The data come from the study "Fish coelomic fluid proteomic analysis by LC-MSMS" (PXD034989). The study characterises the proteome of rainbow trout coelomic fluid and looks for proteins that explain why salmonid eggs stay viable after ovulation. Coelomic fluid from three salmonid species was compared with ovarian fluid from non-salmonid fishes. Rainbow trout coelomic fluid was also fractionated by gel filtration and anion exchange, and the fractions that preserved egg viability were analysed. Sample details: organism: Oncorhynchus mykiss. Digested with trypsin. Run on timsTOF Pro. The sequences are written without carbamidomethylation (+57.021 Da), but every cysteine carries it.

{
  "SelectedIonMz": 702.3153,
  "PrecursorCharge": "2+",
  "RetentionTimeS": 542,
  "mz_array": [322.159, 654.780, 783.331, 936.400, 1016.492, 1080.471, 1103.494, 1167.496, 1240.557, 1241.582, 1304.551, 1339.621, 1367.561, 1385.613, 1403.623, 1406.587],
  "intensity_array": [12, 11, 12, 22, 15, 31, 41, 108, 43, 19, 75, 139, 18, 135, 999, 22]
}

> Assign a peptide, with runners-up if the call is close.
  VHSGSAEDVAEM[Oxidation]R - near certain, 99%

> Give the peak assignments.
322.16 → y2
936.40 → y8
1080.47 → y10
1167.50 → y11
1304.55 → y12
783.33 → b8
1103.49 → y11-CH4SO
1240.56 → y12-CH4SO
1403.62 → precursor

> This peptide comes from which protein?
Cystatin LXN-type domain-containing protein (A0A8C7VQQ8, Oncorhynchus mykiss), residues 100 to 112; number of other genes with the same peptide: 2.

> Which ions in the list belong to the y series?
y2, y8, y10, y11 and y12.

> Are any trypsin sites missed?
None were missed.